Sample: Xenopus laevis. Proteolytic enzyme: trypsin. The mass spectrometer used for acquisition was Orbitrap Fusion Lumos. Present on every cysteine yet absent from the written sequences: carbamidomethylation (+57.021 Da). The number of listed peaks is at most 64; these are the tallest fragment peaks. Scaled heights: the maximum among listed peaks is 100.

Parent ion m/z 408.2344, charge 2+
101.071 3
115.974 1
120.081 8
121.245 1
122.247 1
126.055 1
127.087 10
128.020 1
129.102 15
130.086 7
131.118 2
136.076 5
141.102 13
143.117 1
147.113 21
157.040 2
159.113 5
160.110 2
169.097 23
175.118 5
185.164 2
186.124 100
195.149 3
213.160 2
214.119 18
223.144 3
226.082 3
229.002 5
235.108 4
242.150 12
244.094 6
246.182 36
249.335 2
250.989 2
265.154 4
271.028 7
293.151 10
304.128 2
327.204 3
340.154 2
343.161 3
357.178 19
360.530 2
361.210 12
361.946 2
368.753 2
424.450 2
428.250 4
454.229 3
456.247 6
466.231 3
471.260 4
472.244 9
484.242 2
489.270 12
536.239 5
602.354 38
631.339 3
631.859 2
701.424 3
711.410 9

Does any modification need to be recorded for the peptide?
No.

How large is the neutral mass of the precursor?
With 1.00728 as the proton mass, (m/z − 1.00728) × 2 = 814.454 Da.

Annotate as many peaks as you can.
147.113 y_1, 246.182 y_2, 361.210 y_3, 489.270 y_4, 602.354 y_5, 701.424 y_6, 214.119 b_2, 327.204 b_3, 129.102 y_1-H2O, 130.086 y_1-NH3, 471.260 y_4-H2O, 472.244 y_4-NH3, 186.124 a_2, 185.164 int VL-CO, 213.160 int VL, 242.150 int LQ, 244.094 int QD, 343.161 int QDV, 357.178 int LQD, 456.247 int VLQD, 101.071 imm Q

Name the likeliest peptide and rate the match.
NVLQDVK
Confidence in the match: 99%

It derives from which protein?
Bifunctional 3'-5' exonuclease/ATP-dependent helicase WRN (wrn, O93530), residues 567 to 573 (other genes whose proteins hold it: 3).

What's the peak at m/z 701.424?
m/z 701.424: y_6, the last 6 residues (VLQDVK), charge 1+.

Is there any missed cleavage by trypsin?
None present.

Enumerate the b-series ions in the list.
b2 and b3.